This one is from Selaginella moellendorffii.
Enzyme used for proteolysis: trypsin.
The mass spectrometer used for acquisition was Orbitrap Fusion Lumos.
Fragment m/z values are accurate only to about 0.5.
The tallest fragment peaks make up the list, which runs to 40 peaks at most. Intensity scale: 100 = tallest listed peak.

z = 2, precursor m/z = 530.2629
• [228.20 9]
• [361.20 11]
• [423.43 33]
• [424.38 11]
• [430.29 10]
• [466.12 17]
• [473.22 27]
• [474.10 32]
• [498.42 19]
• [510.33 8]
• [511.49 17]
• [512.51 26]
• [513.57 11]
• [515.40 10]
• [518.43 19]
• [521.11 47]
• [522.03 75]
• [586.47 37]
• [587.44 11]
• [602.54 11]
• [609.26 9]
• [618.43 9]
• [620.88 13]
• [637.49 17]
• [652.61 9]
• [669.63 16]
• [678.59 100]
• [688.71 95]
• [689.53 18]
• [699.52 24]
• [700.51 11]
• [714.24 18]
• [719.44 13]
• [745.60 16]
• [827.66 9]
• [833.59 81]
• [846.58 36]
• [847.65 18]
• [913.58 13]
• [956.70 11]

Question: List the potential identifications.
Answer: GGVM[Oxidation]IYFEK
Certainty: high

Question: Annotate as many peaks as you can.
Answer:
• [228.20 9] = n/a
• [361.20 11] = b4
• [423.43 33] = y3
• [424.38 11] = y3+i
• [430.29 10] = n/a
• [466.12 17] = n/a
• [473.22 27] = n/a
• [474.10 32] = n/a
• [498.42 19] = n/a
• [510.33 8] = n/a
• [511.49 17] = n/a
• [512.51 26] = n/a
• [513.57 11] = n/a
• [515.40 10] = n/a
• [518.43 19] = n/a
• [521.11 47] = precursor-H2O(2+)
• [522.03 75] = n/a
• [586.47 37] = y4
• [587.44 11] = y4+i
• [602.54 11] = n/a
• [609.26 9] = n/a
• [618.43 9] = n/a
• [620.88 13] = n/a
• [637.49 17] = b6
• [652.61 9] = n/a
• [669.63 16] = n/a
• [678.59 100] = n/a
• [688.71 95] = n/a
• [689.53 18] = n/a
• [699.52 24] = y5
• [700.51 11] = y5+i
• [714.24 18] = n/a
• [719.44 13] = n/a
• [745.60 16] = n/a
• [827.66 9] = n/a
• [833.59 81] = n/a
• [846.58 36] = y6
• [847.65 18] = y6+i
• [913.58 13] = b8
• [956.70 11] = n/a

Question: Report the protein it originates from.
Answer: Band 7 domain-containing protein (SELMODRAFT_227516, D8R202), residues 101 to 109; the same sequence is also encoded elsewhere (other genes: 1).

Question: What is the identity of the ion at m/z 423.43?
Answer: Identity of m/z 423.43: y3 - the last 3 residues (FEK), charge 1+.